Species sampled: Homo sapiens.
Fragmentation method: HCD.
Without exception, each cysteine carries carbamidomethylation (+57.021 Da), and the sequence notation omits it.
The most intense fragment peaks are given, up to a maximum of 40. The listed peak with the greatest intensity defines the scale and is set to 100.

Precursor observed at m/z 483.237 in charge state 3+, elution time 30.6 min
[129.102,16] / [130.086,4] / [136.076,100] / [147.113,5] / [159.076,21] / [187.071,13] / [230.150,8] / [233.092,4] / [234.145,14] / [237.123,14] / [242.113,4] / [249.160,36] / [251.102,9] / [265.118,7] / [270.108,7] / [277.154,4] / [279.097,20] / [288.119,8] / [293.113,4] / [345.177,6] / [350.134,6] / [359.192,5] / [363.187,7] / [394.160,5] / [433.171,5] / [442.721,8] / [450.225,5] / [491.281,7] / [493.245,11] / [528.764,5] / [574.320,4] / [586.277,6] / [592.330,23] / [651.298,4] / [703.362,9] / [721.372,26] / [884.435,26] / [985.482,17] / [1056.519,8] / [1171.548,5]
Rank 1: LYDATYETKESK
Confidence in the match: 99%
Modified residues: none
Formula: C64H98N14O24
Calculated monoisotopic mass: 1446.6878 Da
Backbone bonds with an ion: 10 of 11
Residues whose order the peaks leave open: L1-Y2
Identified fragments: y1-H2O at 129.10, y1-NH3 at 130.09, immonium Y at 136.08, y1 at 147.11, int. DA-CO at 159.08, int. DA at 187.07, int. TK at 230.15, y2 at 234.15, int. TY-CO at 237.12, a2 at 249.16, int. YD-CO at 251.10, int. TY at 265.12, int. DAT-H2O at 270.11, b2 at 277.15, int. YD at 279.10, int. DAT at 288.12, int. YE at 293.11, y3-H2O at 345.18, int. YDA at 350.13, int. ETK at 359.19, y3 at 363.19, int. TYE at 394.16, y7^2 at 442.72, y4 at 491.28, y8^2 at 493.25, y9^2 at 528.76, y5-H2O at 574.32, y10^2 at 586.28, y5 at 592.33, b11^2 at 651.30, y6-H2O at 703.36, y6 at 721.37, y7 at 884.44, y8 at 985.48, y9 at 1056.52, y10 at 1171.55